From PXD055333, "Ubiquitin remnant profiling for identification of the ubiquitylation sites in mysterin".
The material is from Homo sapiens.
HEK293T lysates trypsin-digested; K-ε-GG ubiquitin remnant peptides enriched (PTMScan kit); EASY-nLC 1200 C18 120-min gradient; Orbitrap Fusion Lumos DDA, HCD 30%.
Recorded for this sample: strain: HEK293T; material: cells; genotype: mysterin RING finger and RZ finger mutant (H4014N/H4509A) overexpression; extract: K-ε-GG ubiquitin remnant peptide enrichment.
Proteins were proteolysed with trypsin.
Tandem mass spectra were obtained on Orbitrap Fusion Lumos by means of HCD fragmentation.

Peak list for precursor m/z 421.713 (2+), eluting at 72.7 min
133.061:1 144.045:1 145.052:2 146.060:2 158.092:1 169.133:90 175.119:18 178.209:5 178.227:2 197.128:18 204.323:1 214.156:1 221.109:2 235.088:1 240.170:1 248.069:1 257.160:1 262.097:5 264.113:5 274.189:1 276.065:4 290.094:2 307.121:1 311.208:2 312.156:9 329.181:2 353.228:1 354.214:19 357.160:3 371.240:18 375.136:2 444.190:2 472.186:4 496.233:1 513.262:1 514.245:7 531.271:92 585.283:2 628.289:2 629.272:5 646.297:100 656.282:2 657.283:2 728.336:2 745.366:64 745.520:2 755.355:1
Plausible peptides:
1. PVDC[Carbamidomethyl]PVR (confidence 99%)
Formula: C35H59N11O11S
Calculated mass: 841.4116 Da
Explained intensity: 91%
Bond coverage: 6 of 6
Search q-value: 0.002
Protein's organism: Homo sapiens
Termini: one end was not made by the enzyme
Stretches of unproven order: none
What each peak is: 158.09 is y1-NH3 | 169.13 is a2 | 175.12 is y1 | 197.13 is b2 | 248.07 is internal DC[Carbamidomethyl]-CO | 257.16 is y2-NH3 | 274.19 is y2 | 276.07 is internal DC[Carbamidomethyl] | 312.16 is b3 | 353.23 is y3-H2O | 354.21 is y3-NH3 | 357.16 is internal C[Carbamidomethyl]PV | 371.24 is y3 | 375.14 is internal VDC[Carbamidomethyl] | 444.19 is a4 | 472.19 is b4 | 513.26 is y4-H2O | 514.25 is y4-NH3 | 531.27 is y4 | 628.29 is y5-H2O | 629.27 is y5-NH3 | 646.30 is y5 | 728.34 is y6-NH3 | 745.37 is y6